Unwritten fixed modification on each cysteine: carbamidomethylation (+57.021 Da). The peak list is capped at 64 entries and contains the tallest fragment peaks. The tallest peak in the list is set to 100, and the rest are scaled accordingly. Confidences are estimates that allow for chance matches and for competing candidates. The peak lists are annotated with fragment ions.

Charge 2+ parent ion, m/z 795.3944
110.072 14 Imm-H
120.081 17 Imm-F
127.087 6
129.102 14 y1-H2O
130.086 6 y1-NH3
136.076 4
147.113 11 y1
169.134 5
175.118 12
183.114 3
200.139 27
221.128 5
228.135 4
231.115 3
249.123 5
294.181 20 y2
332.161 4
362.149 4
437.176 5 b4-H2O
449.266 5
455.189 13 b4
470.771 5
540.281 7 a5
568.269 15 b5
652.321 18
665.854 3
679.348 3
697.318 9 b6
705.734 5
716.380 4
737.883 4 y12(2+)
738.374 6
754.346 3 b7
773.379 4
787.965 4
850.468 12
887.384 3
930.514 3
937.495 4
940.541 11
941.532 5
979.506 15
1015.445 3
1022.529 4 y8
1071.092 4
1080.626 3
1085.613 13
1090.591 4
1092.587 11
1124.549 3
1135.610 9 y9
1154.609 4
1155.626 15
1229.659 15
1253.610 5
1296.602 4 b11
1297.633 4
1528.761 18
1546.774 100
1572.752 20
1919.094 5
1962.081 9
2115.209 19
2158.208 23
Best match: DTTHLEGK(+43.01)ELEFK (likely)
Precursor neutral mass: 1588.774 Da

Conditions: The biological material was derived from Pseudomonas aeruginosa BWHPSA046. Lysate (1 mg/mL) incubated with CyC32yne 200 µM or DMSO overnight; click reaction with desthiobiotin-PEG3-azide; acetone precipitation; streptavidin enrichment; in-gel trypsin digestion; nanoLC-MS/MS on Q Exactive Plus (HCD). Cleaved with trypsin. Instrument for these spectra: Q Exactive Plus. Charge deconvolution was applied to those fragments whose charge was readable.